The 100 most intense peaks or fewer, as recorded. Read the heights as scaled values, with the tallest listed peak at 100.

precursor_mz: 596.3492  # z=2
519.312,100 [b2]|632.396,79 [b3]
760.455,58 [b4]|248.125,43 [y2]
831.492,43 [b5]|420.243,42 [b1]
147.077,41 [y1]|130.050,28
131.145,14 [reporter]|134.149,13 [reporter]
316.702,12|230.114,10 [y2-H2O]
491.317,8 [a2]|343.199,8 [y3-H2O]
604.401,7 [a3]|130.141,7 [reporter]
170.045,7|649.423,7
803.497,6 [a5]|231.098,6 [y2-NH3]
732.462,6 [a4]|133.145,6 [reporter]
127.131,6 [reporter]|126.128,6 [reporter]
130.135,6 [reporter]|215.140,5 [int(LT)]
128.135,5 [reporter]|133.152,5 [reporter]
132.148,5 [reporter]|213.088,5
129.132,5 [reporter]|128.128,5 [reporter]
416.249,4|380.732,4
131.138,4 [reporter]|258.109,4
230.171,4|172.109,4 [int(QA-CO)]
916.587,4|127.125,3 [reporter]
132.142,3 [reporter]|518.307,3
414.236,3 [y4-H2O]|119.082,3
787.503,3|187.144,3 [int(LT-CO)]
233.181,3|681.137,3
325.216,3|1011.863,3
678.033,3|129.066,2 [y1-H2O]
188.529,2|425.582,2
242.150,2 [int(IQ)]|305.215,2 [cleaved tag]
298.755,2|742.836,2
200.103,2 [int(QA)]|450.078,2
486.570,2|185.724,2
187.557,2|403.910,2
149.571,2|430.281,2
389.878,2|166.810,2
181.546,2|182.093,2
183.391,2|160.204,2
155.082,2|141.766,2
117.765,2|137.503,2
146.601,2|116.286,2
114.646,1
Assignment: (+304.21)-DVIQALTQ, very strong
Monoisotopic mass: 1190.6831 Da
Error: +0.6 ppm
Cleavages seen: 7 of 7
From protein: AP-3 complex subunit beta-2 (Ap3b2, Q9JME5)
Organism: Mus musculus
Observed mass: 1190.684 Da
Residues the ladder does not order: none

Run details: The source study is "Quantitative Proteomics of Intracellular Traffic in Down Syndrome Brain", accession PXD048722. The sample derives from Mus musculus. Conditions of this sample: strain: Ts65Dn x B6C3F1 offspring; material: cerebral cortex synaptic fraction; extract: Triton-insoluble synaptic fraction. The peptides come from proteins digested with trypsin. Instrument used: Orbitrap Fusion.